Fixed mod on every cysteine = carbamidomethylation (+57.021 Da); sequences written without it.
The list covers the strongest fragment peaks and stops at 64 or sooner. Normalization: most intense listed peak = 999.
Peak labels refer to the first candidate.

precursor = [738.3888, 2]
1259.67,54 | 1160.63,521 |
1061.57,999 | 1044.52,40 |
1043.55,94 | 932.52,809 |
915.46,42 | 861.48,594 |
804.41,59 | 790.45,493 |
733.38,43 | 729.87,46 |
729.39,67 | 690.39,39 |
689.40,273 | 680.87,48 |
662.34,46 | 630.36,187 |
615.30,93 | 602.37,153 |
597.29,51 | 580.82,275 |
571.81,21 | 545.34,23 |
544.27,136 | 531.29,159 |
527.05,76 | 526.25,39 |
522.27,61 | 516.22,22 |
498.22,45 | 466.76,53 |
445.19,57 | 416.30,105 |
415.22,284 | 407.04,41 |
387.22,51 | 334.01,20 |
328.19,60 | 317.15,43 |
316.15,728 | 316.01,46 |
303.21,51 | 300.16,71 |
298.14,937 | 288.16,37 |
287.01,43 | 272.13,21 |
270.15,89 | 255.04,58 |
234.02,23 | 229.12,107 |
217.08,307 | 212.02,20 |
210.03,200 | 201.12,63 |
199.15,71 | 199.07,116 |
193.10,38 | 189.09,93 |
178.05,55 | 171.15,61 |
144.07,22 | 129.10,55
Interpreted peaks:
- 303.21: y2
- 416.30: y3
- 545.34: y4
- 602.37: y5
- 689.40: y6
- 790.45: y7
- 861.48: y8
- 932.52: y9
- 466.76: y9^2+
- 1061.57: y10
- 531.29: y10^2+
- 1160.63: y11
- 580.82: y11^2+
- 630.36: y12^2+
- 217.08: b2
- 316.15: b3
- 415.22: b4
- 544.27: b5
- 615.30: b6
- 129.10: y1-H2O
- 1043.55: y10-H2O
- 571.81: y11-H2O^2+
- 199.07: b2-H2O
- 298.14: b3-H2O
- 597.29: b6-H2O
- 189.09: a2
- 288.16: a3
- 387.22: a4
- 729.39: precursor-H2O^2+
- 171.15: int VV-CO
- 199.15: int VV
- 201.12: int TV
- 229.12: int VE
- 272.13: int EAA
- 300.16: int VEA
- 328.19: int VVE
Suggested sequence: DTVVEAATSGELRK (99%)
Molecular formula: C61H106N18O24 | Theoretical neutral mass: 1474.7627 Da | Mass error: +0.2 ppm | Share of listed intensity explained: 85% | Bonds covered: 11 of 13 | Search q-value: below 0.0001 | Observed mass: 1474.763 Da

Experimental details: Proteins were cut into peptides with trypsin. Recorded on Q Exactive.